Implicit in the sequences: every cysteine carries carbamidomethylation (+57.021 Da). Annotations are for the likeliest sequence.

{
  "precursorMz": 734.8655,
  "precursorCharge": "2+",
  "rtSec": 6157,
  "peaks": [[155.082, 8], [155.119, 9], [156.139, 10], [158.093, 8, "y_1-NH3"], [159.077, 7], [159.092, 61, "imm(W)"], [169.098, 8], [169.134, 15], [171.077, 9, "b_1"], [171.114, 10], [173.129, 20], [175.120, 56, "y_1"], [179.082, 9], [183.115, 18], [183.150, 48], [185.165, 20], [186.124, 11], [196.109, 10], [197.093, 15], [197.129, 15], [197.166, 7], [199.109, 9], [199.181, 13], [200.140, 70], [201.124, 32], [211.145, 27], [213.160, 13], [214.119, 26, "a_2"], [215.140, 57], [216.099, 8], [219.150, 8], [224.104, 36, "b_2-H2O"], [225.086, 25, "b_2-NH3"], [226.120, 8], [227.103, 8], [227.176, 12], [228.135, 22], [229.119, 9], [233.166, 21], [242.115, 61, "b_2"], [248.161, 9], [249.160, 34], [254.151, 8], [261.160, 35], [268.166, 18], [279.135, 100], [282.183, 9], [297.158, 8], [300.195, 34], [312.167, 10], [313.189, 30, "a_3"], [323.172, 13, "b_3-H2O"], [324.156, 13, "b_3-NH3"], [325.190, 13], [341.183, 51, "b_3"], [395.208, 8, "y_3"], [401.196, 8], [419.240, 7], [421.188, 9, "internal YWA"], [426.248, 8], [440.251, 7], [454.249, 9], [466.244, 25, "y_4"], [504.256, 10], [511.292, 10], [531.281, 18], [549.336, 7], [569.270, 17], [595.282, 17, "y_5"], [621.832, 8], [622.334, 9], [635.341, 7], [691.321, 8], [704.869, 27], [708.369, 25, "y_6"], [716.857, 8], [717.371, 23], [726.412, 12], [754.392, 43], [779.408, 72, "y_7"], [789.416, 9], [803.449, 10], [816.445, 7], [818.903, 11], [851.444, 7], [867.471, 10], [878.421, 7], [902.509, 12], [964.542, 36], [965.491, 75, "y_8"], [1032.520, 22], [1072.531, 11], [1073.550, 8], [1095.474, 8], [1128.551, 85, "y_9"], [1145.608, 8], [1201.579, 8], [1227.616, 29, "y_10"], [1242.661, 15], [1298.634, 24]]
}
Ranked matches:
1) [+42.0106]-QAVYWAIEAGYR, 75%
Neutral mass: 1467.716 Da

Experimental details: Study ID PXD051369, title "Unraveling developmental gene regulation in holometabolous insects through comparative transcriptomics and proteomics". The sample was taken from Bombyx mori. Recorded for this sample: material: whole animal; time: pupa, day 3 post-pupation; stage: pupa. The proteins were cleaved with trypsin. The measurements used Orbitrap Exploris 480 as the mass spectrometer and HCD for fragmentation.